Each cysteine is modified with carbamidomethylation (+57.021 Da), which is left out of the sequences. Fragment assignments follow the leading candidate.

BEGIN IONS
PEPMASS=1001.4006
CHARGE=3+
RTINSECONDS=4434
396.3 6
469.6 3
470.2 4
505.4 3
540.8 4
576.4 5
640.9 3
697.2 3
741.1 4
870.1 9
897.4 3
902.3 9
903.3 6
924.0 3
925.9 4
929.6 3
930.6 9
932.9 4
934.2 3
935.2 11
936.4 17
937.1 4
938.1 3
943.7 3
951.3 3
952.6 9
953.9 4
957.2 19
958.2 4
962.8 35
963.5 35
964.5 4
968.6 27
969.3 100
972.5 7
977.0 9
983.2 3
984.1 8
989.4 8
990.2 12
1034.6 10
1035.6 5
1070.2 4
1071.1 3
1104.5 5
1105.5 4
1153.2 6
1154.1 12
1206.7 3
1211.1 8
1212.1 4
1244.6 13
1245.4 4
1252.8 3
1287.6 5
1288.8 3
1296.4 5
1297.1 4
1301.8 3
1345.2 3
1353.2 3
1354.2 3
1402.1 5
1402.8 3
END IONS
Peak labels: 741.1 = y13++ | 870.1 = y15++ +EE | 1034.6 = y18++ +AEE | 1070.2 = y19++ +A | 1345.2 = y23++ | 1402.1 = y24++ +N | 697.2 = b6+ | 935.2 = b8+ +S[+79.9663]A | 990.2 = y17-H2O++ | 1104.5 = y20-H3PO4++ | 1353.2 = y24-H3PO4++ | 984.1 = b19-H3PO4++ | 1287.6 = b24-H3PO4++
Proposed sequence: AQNS[+79.9663]TDS[+79.9663]AAEEEEEAEAAAFPEAYRR, probability 0.55; else AQNST[+79.9663]DS[+79.9663]AAEEEEEAEAAAFPEAYRR, probability 0.40
Protein match: Brain-enriched guanylate kinase-associated protein (Begain, Q68EF6) | Position in protein: 259-284 | Species: Mus musculus

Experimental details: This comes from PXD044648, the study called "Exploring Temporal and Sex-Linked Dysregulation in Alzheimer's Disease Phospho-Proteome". This sample is of Mus musculus origin. Recorded for this sample: material: hippocampus; time: 9 months of age; extract: TiO2-enriched phosphopeptides. Cleaved with trypsin. Mass spectrometer LTQ Orbitrap Elite, fragmentation CID. Fragments were measured at unit resolution, so match them within 0.5 m/z.